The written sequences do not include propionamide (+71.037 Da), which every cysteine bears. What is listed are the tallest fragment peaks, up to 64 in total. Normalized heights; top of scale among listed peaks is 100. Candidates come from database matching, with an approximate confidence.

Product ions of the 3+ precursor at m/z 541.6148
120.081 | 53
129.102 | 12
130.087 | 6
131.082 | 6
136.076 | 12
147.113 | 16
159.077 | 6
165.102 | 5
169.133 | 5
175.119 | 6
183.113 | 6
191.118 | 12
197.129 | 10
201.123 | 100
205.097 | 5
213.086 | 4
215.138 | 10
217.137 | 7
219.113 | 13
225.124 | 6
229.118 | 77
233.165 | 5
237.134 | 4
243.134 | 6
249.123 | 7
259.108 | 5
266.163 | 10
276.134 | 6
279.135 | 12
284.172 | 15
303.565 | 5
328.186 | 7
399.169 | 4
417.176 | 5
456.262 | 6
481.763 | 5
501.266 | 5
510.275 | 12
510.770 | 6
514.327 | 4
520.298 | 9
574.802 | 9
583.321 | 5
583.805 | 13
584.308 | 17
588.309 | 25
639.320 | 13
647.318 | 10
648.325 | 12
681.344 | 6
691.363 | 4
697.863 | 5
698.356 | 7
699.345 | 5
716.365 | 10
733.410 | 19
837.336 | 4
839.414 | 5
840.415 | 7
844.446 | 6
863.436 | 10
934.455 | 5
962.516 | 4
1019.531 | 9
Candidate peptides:
- DLVEFGTQGGVHVHK - near certain
Molecular formula: C72H111N21O22; Theoretical neutral mass: 1621.8213 Da; Precursor mass error: +0.8 ppm; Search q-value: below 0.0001; Measured neutral mass: 1621.823 Da; Residues the ladder does not order: D1-L2, T7-Q8, G9-V11, H12-V13
Explained peaks:
Imm-F 120.081
y1-H2O 129.102
y1-NH3 130.087
int GT-CO 131.082
y1 147.113
int GT 159.077
a2 201.123
int FG 205.097
b2 229.118
int VH 237.134
y2-H2O 266.163
y2 284.172
b3 328.186
y9²⁺ 481.763
y10-H2O²⁺ 501.266
y10²⁺ 510.275
y4 520.298
y11-H2O²⁺ 574.802
y11²⁺ 583.805
y11²⁺ 13C 584.308
y12-H2O²⁺ 639.320
y12²⁺ 648.325
y13²⁺ 697.863
y7 733.410
y8-NH3 844.446
y9 962.516
y10 1019.531

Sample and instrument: Species sampled: Bos taurus. Recorded for this sample: strain: German Holstein; material: kidney cortex and medulla; medium: total mixed ration, 15% crude protein. The proteins had been digested by trypsin. Measurements were performed with Q Exactive HF as the instrument.